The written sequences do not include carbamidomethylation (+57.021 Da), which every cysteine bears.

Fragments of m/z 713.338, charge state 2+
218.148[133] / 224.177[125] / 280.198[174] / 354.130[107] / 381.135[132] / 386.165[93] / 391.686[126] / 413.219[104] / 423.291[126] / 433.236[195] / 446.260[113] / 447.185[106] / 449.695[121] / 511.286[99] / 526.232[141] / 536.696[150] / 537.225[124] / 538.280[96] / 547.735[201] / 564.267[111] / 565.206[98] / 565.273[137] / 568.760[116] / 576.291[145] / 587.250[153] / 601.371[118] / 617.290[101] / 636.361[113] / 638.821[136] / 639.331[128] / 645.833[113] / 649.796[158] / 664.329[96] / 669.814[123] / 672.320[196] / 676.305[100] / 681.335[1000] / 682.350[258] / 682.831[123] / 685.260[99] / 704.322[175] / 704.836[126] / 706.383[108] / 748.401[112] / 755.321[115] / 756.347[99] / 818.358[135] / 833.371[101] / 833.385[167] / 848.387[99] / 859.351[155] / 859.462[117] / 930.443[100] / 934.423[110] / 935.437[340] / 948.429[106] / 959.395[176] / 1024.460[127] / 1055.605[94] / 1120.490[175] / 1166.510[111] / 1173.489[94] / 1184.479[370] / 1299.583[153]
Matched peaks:
| m/z | ion |
|---|---|
| 681.335 | precursor-CH4SO²⁺ |
| 1184.479 | y10 |
| 433.236 | y4 |
| 704.322 | precursor-H2O²⁺ |
| 1120.490 | y10-CH4SO |
| 833.385 | y7-H2O |
| 218.148 | y2 |
| 704.836 | precursor-NH3²⁺ |
| 224.177 | b2-H2O |
| 934.423 | y8-CH4SO |
| 511.286 | b5-CH4SO |
Top candidate: KLGEM[Oxidation]W[Oxidation]SEQSAK (25%)
Neutral mass: 1424.661 Da

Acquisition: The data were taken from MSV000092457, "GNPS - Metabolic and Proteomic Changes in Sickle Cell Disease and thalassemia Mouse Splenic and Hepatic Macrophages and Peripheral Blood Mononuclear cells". The sample comes from Mus musculus. Sample details: material: spleen macrophages; health: beta-thalassemia; genotype: Hbbth3/+ (heterozygous beta1/beta2 globin deletion). The digesting enzyme was trypsin. Acquired on timsTOF Pro 2.